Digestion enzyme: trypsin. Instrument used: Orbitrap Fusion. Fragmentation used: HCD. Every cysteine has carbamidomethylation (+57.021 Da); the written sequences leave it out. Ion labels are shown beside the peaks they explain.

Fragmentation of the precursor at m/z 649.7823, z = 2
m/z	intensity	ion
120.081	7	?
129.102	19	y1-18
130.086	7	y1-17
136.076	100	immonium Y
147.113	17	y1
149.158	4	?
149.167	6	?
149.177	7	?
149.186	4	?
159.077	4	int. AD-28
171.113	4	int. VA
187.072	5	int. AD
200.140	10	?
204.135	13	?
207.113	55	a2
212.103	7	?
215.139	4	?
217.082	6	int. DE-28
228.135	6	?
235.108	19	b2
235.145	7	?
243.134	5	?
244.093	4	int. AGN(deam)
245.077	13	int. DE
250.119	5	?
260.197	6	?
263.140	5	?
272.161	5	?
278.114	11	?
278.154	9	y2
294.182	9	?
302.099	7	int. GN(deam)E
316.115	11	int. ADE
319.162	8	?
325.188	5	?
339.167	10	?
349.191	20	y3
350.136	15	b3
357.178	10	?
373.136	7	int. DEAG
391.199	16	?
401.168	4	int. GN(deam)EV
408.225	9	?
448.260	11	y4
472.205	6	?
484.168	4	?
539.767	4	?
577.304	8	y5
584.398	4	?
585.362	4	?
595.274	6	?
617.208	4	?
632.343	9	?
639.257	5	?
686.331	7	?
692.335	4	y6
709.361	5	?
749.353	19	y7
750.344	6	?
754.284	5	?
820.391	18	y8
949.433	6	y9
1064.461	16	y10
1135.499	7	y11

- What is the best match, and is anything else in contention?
  YADEAGN(deam)EVAMK [0.99]

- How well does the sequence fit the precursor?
  Using the theoretical m/z of 649.7821, one obtains an error of +0.3 ppm.

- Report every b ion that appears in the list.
  b2 and b3.

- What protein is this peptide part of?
  C-type lysozyme inhibitor domain-containing protein (HMPREF0397_2051, D5RFR6), residues 99 to 110.

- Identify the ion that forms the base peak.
  The ion immonium Y accounts for m/z 136.076: the immonium ion of tyrosine.